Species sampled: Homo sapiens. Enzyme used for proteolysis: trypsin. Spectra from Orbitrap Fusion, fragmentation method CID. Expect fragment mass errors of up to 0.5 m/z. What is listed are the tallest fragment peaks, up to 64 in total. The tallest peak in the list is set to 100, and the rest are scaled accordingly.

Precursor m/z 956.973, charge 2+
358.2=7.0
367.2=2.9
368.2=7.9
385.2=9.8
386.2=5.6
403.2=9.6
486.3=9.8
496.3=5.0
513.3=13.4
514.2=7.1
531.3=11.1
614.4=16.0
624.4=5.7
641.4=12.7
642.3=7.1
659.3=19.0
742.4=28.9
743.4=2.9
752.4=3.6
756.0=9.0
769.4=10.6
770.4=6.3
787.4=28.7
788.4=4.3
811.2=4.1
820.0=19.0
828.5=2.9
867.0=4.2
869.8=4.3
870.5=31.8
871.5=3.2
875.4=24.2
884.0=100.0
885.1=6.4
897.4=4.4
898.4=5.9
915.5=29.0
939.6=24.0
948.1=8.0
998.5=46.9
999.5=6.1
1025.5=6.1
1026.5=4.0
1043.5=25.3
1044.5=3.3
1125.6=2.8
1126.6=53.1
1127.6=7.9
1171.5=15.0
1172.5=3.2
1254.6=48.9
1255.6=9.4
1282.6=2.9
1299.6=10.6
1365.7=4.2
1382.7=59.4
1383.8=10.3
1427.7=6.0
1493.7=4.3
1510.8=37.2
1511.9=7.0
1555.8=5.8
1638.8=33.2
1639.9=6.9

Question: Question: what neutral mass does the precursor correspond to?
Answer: It comes to 1911.931 Da, via (m/z − 1.00728) × 2.

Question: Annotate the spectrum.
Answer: y3 +QQQ 403.2, y4 +Q 531.3, y5 +Q 659.3, y6 +Q 787.4, y7 +Q 915.5, y8 +Q 1043.5, y9 +Q 1171.5, y10 +Q 1299.6, y11 +Q 1427.7, y12 +Q 1555.8, b1 +[TMT6plex]-Q 358.2, b2 +Q 486.3, b3 +Q 614.4, b4 +Q 742.4, b5 +Q 870.5, b6 +Q 998.5, b7 +Q 1126.6, b8 +Q 1254.6, b9 +Q 1382.7, b10 +Q 1510.8, b11 +Q 1638.8, y3-H2O 385.2, y4-H2O 513.3, y5-H2O 641.4, y6-H2O 769.4, y7-H2O 897.4, y7-NH3 898.4, y8-H2O 1025.5, y10-NH3 1282.6, b9-NH3 1365.7, b10-NH3 1493.7, parent-H2O 2+ 948.1, b4 isotope 743.4, y6 isotope 788.4, b5 isotope 871.5, b6 isotope 999.5, y8 isotope 1044.5, b7 isotope 1127.6, y9 isotope 1172.5, b8 isotope 1255.6, b9 isotope 1383.8, b10 isotope 1511.9, b11 isotope 1639.9

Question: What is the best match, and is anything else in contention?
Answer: [TMT6plex]-QQQQQQQQQQQQQ
Confidence in the match: 99%
Also possible: none found

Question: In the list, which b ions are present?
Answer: b1, b2, b3, b4, b5, b6, b7, b8, b9, b10 and b11.

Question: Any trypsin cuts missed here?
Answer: None were missed.